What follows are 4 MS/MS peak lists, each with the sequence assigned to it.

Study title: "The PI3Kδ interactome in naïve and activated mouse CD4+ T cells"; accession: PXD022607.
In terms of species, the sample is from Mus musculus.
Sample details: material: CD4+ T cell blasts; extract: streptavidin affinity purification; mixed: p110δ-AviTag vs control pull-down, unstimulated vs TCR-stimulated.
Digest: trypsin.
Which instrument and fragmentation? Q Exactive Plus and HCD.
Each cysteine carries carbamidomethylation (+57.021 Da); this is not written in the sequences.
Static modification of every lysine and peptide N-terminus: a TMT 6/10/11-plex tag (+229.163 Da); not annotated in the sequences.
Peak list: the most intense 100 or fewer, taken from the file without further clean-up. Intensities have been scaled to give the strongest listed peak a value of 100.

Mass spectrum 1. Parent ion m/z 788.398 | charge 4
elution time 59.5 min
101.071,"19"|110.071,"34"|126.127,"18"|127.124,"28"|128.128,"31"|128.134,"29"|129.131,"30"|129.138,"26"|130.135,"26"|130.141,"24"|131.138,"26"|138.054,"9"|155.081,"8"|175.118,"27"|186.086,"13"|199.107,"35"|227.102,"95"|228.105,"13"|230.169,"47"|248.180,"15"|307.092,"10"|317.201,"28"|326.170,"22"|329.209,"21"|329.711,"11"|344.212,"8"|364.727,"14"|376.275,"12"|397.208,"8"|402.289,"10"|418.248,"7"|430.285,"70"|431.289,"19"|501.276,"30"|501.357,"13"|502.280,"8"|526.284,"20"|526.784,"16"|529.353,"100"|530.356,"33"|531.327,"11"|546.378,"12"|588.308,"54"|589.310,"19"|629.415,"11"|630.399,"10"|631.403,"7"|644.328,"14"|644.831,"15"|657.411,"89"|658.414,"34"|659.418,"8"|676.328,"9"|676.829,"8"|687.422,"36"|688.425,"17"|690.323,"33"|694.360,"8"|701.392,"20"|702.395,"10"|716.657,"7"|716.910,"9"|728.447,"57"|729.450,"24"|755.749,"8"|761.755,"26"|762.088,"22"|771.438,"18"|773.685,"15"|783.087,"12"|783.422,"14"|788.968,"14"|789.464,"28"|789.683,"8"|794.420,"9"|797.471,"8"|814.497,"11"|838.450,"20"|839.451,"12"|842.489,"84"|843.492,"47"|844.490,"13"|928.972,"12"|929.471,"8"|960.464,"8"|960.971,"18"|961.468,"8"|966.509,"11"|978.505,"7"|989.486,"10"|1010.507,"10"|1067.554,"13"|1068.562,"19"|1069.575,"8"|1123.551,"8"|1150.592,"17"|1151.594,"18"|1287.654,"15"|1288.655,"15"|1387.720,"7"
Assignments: 101.07 -> immonium Q | 110.07 -> immonium H | 126.13 -> tag reporter | 127.12 -> tag reporter | 128.13 -> tag reporter | 128.13 -> tag reporter | 129.13 -> tag reporter | 129.14 -> tag reporter | 130.14 -> tag reporter | 130.14 -> tag reporter | 131.14 -> tag reporter | 175.12 -> y1 | 186.09 -> internal-AN | 199.11 -> internal-PT | 227.10 -> internal-PE | 228.11 -> internal-PE M+1 | 230.17 -> cleaved tag | 317.20 -> b1 | 326.17 -> internal-PEV | 397.21 -> internal-PEVA | 402.29 -> a2 | 430.29 -> b2 | 431.29 -> b2 M+1 | 501.28 -> y4 | 501.36 -> a3 | 502.28 -> y4 M+1 | 529.35 -> b3 | 530.36 -> b3 M+1 | 588.31 -> y5 | 589.31 -> y5 M+1 | 629.42 -> a4 | 644.33 -> y11-CH4SO^2+ | 644.83 -> y11-CH4SO^2+ M+1 | 657.41 -> b4 | 658.41 -> b4 M+1 | 659.42 -> b4 M+2 | 676.33 -> y11^2+ | 676.83 -> y11^2+ M+1 | 701.39 -> y6 | 702.40 -> y6 M+1 | 728.45 -> b5 | 729.45 -> b5 M+1 | 814.50 -> a6 | 838.45 -> y7 | 839.45 -> y7 M+1 | 842.49 -> b6 | 843.49 -> b6 M+1 | 844.49 -> b6 M+2 | 966.51 -> y8 | 1067.55 -> y9 | 1150.59 -> y10-CH4SO | 1151.59 -> y10-CH4SO M+1 | 1287.65 -> y11-CH4SO | 1288.66 -> y11-CH4SO M+1
Proposed peptide: SLVQANPEVAM[Oxidation]DSIVHM[Oxidation]TQHISPTQR
Assignment confidence: 99%
Other candidates: none
Calculated mass: 3149.5801 Da; Share of listed intensity explained: 71%; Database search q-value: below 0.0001; Source protein: Acetyl-CoA carboxylase 1 (Acaca, Q5SWU9); Protein positions: 2305-2330; Residues the ladder does not order: P7-V15, H16-M17, P23-Q25

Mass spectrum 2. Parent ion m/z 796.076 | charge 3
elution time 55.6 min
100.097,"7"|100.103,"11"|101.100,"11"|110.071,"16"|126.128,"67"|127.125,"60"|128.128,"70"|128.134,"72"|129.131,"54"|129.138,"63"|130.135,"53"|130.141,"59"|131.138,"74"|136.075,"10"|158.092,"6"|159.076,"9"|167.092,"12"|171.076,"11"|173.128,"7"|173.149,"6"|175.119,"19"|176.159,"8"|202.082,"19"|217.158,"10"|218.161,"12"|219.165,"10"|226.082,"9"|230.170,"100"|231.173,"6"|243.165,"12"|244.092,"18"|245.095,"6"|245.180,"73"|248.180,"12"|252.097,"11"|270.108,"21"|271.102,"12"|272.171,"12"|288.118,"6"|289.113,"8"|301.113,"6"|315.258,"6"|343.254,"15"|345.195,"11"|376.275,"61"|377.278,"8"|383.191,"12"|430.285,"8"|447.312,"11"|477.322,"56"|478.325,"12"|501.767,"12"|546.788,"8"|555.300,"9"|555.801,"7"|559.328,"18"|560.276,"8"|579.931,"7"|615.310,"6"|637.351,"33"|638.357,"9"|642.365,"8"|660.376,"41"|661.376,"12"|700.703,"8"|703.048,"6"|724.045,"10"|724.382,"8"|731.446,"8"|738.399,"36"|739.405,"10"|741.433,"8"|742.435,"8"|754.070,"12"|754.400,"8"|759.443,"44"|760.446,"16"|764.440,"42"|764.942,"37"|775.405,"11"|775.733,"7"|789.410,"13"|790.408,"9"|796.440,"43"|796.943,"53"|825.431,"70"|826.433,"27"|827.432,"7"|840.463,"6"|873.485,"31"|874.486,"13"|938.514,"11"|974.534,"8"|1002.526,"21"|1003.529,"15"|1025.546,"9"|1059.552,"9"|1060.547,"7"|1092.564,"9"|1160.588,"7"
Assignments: 126.13 -> tag reporter | 127.13 -> tag reporter | 128.13 -> tag reporter | 128.13 -> tag reporter | 129.13 -> tag reporter | 129.14 -> tag reporter | 130.14 -> tag reporter | 130.14 -> tag reporter | 131.14 -> tag reporter | 230.17 -> cleaved tag | 231.17 -> cleaved tag M+1 | 270.11 -> internal-EGT-H2O | 271.10 -> internal-SNS-H2O | 288.12 -> internal-EGT | 289.11 -> internal-SNS | 301.11 -> internal-NEG | 315.26 -> a1 | 343.25 -> b1 | 376.28 -> y1 | 377.28 -> y1 M+1 | 430.29 -> b2 | 477.32 -> y2 | 478.33 -> y2 M+1 | 559.33 -> b3 | 637.35 -> y3 | 638.36 -> y3 M+1 | 642.37 -> b4-H2O | 660.38 -> b4 | 661.38 -> b4 M+1 | 731.45 -> a5 | 738.40 -> y4 | 739.41 -> y4 M+1 | 741.43 -> b5-H2O | 759.44 -> b5 | 760.45 -> b5 M+1 | 825.43 -> y5 | 826.43 -> y5 M+1 | 827.43 -> y5 M+2 | 873.49 -> b6 | 874.49 -> b6 M+1 | 938.51 -> y6 | 974.53 -> a7 | 1002.53 -> b7 | 1003.53 -> b7 M+1 | 1025.55 -> y7 | 1059.55 -> b8 | 1060.55 -> b8 M+1 | 1160.59 -> b9
Proposed peptide: LSETVNEGTSNSLSTCTK
Assignment confidence: 99%
Other candidates: none
Calculated mass: 2385.2099 Da; Share of listed intensity explained: 66%; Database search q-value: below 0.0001; Source protein: Ankyrin repeat domain-containing protein 17 (Ankrd17, Q99NH0); Protein positions: 1671-1688; Residues the ladder does not order: S10-N11

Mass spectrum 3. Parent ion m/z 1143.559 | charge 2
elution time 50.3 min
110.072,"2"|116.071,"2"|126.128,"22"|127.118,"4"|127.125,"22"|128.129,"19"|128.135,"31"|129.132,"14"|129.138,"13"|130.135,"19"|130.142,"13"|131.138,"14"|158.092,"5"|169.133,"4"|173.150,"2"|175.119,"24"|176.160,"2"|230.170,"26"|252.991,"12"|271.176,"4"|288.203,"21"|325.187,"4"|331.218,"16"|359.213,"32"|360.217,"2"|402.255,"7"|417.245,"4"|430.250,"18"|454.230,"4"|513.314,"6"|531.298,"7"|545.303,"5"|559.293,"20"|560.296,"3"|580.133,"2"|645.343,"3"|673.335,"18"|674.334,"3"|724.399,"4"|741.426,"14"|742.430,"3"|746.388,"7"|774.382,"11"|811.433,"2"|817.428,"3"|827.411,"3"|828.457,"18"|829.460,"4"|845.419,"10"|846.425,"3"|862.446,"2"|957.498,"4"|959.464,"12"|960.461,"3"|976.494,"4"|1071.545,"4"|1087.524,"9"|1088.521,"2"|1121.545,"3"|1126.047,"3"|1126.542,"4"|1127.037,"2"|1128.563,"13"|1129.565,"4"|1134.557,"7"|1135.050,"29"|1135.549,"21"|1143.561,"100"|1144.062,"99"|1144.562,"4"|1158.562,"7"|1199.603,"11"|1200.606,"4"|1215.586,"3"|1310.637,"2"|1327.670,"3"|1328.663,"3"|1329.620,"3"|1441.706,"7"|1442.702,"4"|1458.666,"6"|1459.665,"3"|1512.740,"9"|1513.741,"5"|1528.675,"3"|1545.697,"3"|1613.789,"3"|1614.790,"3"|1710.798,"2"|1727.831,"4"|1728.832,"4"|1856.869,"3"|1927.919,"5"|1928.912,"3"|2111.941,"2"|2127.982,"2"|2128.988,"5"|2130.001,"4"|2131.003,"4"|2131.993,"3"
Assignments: 126.13 -> tag reporter | 127.13 -> tag reporter | 128.13 -> tag reporter | 128.14 -> tag reporter | 129.13 -> tag reporter | 129.14 -> tag reporter | 130.14 -> tag reporter | 130.14 -> tag reporter | 131.14 -> tag reporter | 158.09 -> y1-NH3 | 175.12 -> y1 | 230.17 -> cleaved tag | 271.18 -> y2-NH3 | 288.20 -> y2 | 325.19 -> internal-PVQ | 331.22 -> a1 | 359.21 -> b1 | 360.22 -> b1 M+1 | 402.26 -> a2 | 417.25 -> y3 | 430.25 -> b2 | 454.23 -> internal-PVQE | 531.30 -> a3 | 545.30 -> y4 | 559.29 -> b3 | 560.30 -> b3 M+1 | 645.34 -> a4 | 673.34 -> b4 | 674.33 -> b4 M+1 | 724.40 -> y6-NH3 | 741.43 -> y6 | 742.43 -> y6 M+1 | 746.39 -> a5 | 774.38 -> b5 | 811.43 -> y7-NH3 | 817.43 -> a6 | 827.41 -> b6-H2O | 828.46 -> y7 | 829.46 -> y7 M+1 | 845.42 -> b6 | 846.43 -> b6 M+1 | 957.50 -> y8 | 959.46 -> b7 | 960.46 -> b7 M+1 | 1071.55 -> y9 | 1087.52 -> b8 | 1088.52 -> b8 M+1 | 1128.56 -> y10 | 1129.57 -> y10 M+1 | 1134.56 -> prec-H2O^2+ | 1135.05 -> prec-NH3^2+ | 1135.55 -> prec-NH3^2+ M+1 | 1143.56 -> prec^2+ | 1144.06 -> prec^2+ M+1 | 1144.56 -> prec^2+ M+2 | 1158.56 -> b9 | 1199.60 -> y11 | 1200.61 -> y11 M+1 | 1215.59 -> b10 | 1310.64 -> y12-NH3 | 1327.67 -> y12 | 1328.66 -> y12 M+1 | 1329.62 -> b11 | 1441.71 -> y13 | 1442.70 -> y13 M+1 | 1458.67 -> b12 | 1459.67 -> b12 M+1 | 1512.74 -> y14 | 1513.74 -> y14 M+1 | 1528.68 -> b13-NH3 | 1545.70 -> b13 | 1613.79 -> y15 | 1614.79 -> y15 M+1 | 1710.80 -> y16-NH3 | 1727.83 -> y16 | 1728.83 -> y16 M+1 | 1856.87 -> y17 | 1927.92 -> y18 | 1928.91 -> y18 M+1
Proposed peptide: EAENTANQAGNESPVQELR
Assignment confidence: 99%
Other candidates: none
Calculated mass: 2285.1087 Da; Share of listed intensity explained: 92%; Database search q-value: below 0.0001; Source protein: WD repeat-containing protein 44 (Wdr44, Q6NVE8); Protein positions: 38-56; Residues the ladder does not order: P14-V15

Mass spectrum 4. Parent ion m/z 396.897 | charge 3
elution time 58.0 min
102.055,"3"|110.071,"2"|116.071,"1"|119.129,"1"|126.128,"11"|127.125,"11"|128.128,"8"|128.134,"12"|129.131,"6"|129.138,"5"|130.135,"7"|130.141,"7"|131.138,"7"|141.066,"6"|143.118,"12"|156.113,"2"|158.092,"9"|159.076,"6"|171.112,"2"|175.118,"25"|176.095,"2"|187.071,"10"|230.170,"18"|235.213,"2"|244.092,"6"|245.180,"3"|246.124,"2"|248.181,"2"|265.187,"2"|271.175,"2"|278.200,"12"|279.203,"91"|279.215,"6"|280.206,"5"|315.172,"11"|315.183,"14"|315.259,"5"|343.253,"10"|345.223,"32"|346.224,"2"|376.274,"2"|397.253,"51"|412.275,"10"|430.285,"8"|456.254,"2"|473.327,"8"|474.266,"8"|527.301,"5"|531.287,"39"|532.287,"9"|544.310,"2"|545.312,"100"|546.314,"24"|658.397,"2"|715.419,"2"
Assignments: 102.06 -> immonium E | 126.13 -> tag reporter | 127.13 -> tag reporter | 128.13 -> tag reporter | 128.13 -> tag reporter | 129.13 -> tag reporter | 129.14 -> tag reporter | 130.14 -> tag reporter | 130.14 -> tag reporter | 131.14 -> tag reporter | 143.12 -> internal-IG-CO | 158.09 -> y1-NH3 | 159.08 -> internal-GE-CO | 171.11 -> internal-IG | 175.12 -> y1 | 187.07 -> internal-GE | 230.17 -> cleaved tag | 244.09 -> internal-GEG | 271.18 -> y2-NH3 | 315.26 -> a1 | 343.25 -> b1 | 345.22 -> y3 | 346.22 -> y3 M+1 | 412.28 -> b2-H2O | 430.29 -> b2 | 456.25 -> y4-H2O | 474.27 -> y4 | 527.30 -> b3-H2O | 531.29 -> y5 | 532.29 -> y5 M+1 | 545.31 -> b3 | 546.31 -> b3 M+1 | 658.40 -> b4 | 715.42 -> b5
Proposed peptide: LSDIGEGIR
Assignment confidence: 99%
Other candidates: none
Calculated mass: 1187.6713 Da; Share of listed intensity explained: 65%; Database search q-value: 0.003; Source protein: Lipoamide acyltransferase component of branched-chain alpha-keto acid dehydrogenase complex, mitochondrial (Dbt, P53395); Protein positions: 69-77; Residues the ladder does not order: G7-I8